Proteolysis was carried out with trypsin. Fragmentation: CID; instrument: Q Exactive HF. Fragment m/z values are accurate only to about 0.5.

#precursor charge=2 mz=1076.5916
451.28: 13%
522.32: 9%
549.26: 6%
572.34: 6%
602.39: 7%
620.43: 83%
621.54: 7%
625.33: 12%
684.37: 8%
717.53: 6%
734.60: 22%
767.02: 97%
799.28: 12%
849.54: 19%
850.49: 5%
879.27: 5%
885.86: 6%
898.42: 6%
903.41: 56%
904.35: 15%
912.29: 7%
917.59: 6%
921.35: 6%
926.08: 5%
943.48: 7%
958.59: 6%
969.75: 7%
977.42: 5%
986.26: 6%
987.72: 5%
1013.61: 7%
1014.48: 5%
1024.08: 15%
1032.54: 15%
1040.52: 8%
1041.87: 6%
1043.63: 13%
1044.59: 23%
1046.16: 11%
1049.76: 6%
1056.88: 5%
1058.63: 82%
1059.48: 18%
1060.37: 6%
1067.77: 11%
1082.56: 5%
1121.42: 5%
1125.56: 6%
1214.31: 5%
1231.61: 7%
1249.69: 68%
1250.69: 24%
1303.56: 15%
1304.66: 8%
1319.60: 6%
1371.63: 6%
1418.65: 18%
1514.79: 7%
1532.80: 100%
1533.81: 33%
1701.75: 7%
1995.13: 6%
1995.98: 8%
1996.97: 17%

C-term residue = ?
Residue: lysine (K).

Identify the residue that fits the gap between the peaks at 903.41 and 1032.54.
With a residue mass of 129.04, glutamate (E) matches the gap of 129.13.

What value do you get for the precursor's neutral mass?
Using (m/z − 1.00728) × 2, the mass is 2151.169 Da.

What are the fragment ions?
y1 +K[TMTpro] 451.28
y2 +A 522.32
y4 +VL 734.60
y5 +D 849.54
y8 +ERD 1249.69
y8(2+) 625.33
y11 +PAD 1532.80
y11(2+) 767.02
b3 +[TMTpro]-SLD 620.43
b6 +PAD 903.41
b7 +E 1032.54
b9 +RD 1303.56
b10 +D 1418.65
b13 +VLA 1701.75
y8-H2O 1231.61
y11-H2O 1514.79
b3-H2O 602.39
precursor-H2O(2+) 1067.77
b3 iso1 621.54
y5 iso1 850.49
b6 iso1 904.35
y8 iso1 1250.69
b9 iso1 1304.66
y11 iso1 1533.81

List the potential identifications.
[TMTpro]-SLDPADERDDVLAK[TMTpro]
How sure: 0.99

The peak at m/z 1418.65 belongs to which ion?
m/z 1418.65 is labelled b10, which refers to the first 10 residues (SLDPADERDD), charge 1+.

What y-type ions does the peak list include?
y1, y2, y4, y5, y8 and y11.

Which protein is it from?
Transcriptional repressor p66-beta (GATAD2B, Q8WXI9), residues 17 to 30.

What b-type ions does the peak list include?
b3, b6, b7, b9, b10 and b13.